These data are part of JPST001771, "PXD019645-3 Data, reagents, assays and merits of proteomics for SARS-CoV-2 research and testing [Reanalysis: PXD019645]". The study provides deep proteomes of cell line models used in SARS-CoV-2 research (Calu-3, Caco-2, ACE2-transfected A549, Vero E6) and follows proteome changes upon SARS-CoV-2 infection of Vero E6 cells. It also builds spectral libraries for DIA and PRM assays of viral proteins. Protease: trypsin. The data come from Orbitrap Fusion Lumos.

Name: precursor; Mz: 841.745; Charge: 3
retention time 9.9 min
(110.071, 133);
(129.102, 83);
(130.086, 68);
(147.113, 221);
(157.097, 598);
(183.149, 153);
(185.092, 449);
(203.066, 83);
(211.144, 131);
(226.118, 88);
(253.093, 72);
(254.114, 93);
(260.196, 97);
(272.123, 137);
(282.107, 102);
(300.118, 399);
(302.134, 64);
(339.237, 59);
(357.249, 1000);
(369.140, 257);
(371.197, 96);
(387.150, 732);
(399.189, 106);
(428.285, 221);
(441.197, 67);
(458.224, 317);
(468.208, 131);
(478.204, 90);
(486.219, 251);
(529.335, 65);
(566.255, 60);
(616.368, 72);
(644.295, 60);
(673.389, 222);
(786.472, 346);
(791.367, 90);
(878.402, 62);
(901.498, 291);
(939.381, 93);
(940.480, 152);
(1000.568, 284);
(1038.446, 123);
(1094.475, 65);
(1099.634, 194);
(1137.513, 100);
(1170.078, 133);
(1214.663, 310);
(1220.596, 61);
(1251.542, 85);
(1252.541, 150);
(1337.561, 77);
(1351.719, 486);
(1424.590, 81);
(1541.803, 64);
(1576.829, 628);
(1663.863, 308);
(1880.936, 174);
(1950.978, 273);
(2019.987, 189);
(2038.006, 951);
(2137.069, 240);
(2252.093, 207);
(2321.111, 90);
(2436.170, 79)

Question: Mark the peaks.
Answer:
y1 +K: 147.11
y2 +L: 260.20
y3 +P: 357.25
y4 +A: 428.29
y5 +T: 529.34
y6 +S: 616.37
y7 +G: 673.39
y8 +L: 786.47
y9 +D: 901.50
y10 +V: 1000.57
y11 +V: 1099.63
y12 +D: 1214.66
y13 +H: 1351.72
y15 +PQ: 1576.83
y16 +S: 1663.86
y18^2 +SE: 940.48
y19 +A: 1950.98
y20 +S: 2038.01
y21 +V: 2137.07
y22 +D: 2252.09
y23^2 +S: 1170.08
y24 +P: 2436.17
b2 +SP: 185.09
b3 +S: 272.12
b4 +D: 387.15
b5 +V: 486.22
b14: 1424.59
y1-H2O: 129.10
y1-NH3: 130.09
y3-H2O: 339.24
y20-H2O: 2019.99
y23-H2O: 2321.11
b3-H2O: 254.11
b4-H2O: 369.14
b5-H2O: 468.21
a2: 157.10
a5: 458.22
internal PL-CO: 183.15
internal SD: 203.07
internal PL: 211.14
internal PQ: 226.12
internal HD: 253.09
internal PSD-H2O: 282.11
internal PSD: 300.12
internal SDV: 302.13
internal PSDV: 399.19
internal PQHD: 478.20
immonium H: 110.07

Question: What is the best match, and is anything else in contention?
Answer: SPSDVSASESPQHDVVDLGSTAPLK
Reliability: 99%

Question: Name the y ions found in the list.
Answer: y1, y2, y3, y4, y5, y6, y7, y8, y9, y10, y11, y12, y13, y15, y16, y18, y19, y20, y21, y22, y23 and y24.

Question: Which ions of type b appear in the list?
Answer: b2, b3, b4, b5 and b14.

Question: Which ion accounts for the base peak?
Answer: The ion y3 accounts for m/z 357.249: the last 3 residues (PLK), charge 1+.